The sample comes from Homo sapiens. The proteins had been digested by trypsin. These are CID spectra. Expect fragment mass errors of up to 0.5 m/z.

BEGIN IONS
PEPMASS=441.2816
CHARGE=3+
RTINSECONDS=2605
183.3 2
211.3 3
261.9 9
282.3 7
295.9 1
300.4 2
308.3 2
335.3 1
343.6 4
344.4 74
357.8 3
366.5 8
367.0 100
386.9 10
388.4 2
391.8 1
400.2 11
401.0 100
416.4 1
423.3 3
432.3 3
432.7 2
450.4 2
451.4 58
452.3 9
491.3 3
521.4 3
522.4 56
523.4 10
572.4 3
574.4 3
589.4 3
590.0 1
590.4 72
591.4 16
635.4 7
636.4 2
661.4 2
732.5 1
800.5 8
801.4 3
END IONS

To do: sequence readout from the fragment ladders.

The precursor sits at m/z 441.2816 with charge 3+, so the neutral mass is 1320.823 Da.

The y ions, taken from the C-terminus, build up from water plus a proton (19.018):
y1 451.4: +432.4 = K(+304.21)
y2 522.4: +71.0 = A
y3 635.4: +113.0 = L/I
y4 732.5: +97.1 = P
Between the last y ion and the whole peptide (MH+): 589.3 = tentatively E + R, or V + W, after taking off the terminal +304.21, order unknown

b series, N-terminal end first, starting from the mass of a proton (1.007):
b? 491.3: +490.3 = tentatively W, or A + D, or E + G, or S + V, after taking off the terminal +304.21, order unknown
b? 590.4: +99.1 = V
b? 800.5: +210.1 = tentatively L/I + P, order unknown
Difference between MH+ less water and the last b ion: 503.3 = tentatively A + K(+304.21), order unknown

Partial sequence: <490.3>VPLAK[TMTpro]. Read L as L or I.

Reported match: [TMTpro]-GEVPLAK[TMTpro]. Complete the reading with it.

[TMTpro]-GE weighs 490.271, for the gap of 490.3.
Peptide mass: 1320.826 Da (calculated).

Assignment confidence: 0.99
What each peak is: y2^2 at 261.9; b4^2 at 344.4; y4^2 at 367.0; b5^2 at 401.0; y1 at 451.4; y1 iso1 at 452.3; b2 at 491.3; y2 at 522.4; y2 iso1 at 523.4; b3-H2O at 572.4; b3 at 590.4; b3 iso1 at 591.4; y3 at 635.4; y3 iso1 at 636.4; y4 at 732.5; b5 at 800.5; b5 iso1 at 801.4